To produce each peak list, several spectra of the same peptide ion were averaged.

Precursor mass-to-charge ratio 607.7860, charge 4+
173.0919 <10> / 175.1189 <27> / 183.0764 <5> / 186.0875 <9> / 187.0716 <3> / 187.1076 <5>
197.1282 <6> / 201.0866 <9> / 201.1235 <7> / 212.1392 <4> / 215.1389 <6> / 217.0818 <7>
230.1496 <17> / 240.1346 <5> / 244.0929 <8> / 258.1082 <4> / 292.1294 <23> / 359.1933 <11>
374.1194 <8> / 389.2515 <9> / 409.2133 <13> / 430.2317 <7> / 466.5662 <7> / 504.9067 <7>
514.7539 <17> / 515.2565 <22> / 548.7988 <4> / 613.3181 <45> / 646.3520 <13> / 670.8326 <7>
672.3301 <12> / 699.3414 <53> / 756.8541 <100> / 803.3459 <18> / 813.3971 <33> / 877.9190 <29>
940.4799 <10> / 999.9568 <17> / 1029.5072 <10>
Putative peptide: TKEAN[Deamidated]EEIDGDERPETSHLTR, 99%
Elemental formula: C98H158N30O42
Share of listed intensity explained: 69%
Organism: Escherichia coli
Peak identities: 175.1189 is y1, 389.2515 is y3, 940.4799 is y8, 548.7988 is y9++, 409.2133 is y10+++, 670.8326 is y11++, 699.3414 is y12++, 466.5662 is y12+++, 756.8541 is y13++, 504.9067 is y13+++, 813.3971 is y14++, 877.9190 is y15++, 999.9568 is y17++, 230.1496 is b2, 359.1933 is b3, 430.2317 is b4, 803.3459 is b7, 212.1392 is b2-H2O, 173.0919 is int. EA-CO, 183.0764 is int. EA-H2O, 187.0716 is int. AN[Deamidated], 197.1282 is int. LT-H2O, 201.0866 is int. EA, 215.1389 is int. LT, 374.1194 is int. N[Deamidated]EE

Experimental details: Sample from Escherichia coli. Frag. method: HCD.